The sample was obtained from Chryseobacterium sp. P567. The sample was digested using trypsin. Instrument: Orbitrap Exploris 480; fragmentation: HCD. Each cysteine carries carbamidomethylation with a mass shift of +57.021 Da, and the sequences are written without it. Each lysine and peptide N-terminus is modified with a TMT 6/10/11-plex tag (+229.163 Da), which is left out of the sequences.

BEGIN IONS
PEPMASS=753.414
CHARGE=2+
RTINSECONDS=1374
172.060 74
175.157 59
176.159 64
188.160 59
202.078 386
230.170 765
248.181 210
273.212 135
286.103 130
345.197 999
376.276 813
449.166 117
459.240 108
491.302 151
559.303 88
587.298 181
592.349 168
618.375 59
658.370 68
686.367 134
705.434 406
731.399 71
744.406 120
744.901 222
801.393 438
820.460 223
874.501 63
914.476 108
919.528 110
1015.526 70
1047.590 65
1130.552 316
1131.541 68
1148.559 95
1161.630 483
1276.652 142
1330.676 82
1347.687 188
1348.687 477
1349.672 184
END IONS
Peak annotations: 376.276 y1+ +K; 491.302 y2+ +D; 592.349 y3+ +T; 705.434 y4+ +L; 820.460 y5+ +D; 919.528 y6+ +V; 1047.590 y7+ +Q; 1161.630 y8+ +N; 345.197 b1+ +N[Deamidated]; 459.240 b2+ +N; 587.298 b3+ +Q; 686.367 b4+ +V; 801.393 b5+ +D; 914.476 b6+ +L; 1015.526 b7+ +T; 1130.552 b8+ +D; 559.303 a3+; 658.370 a4+; 744.406 precursor-H2O++; 744.901 precursor-NH3++; 230.170 intact tag
Call: N[Deamidated]NQVDLTDK - 99%
Calculated monoisotopic mass: 1504.8139 Da
Explained intensity: 69%
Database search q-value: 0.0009
Measured neutral mass: 1504.813 Da
Order not fixed by the main ion series: none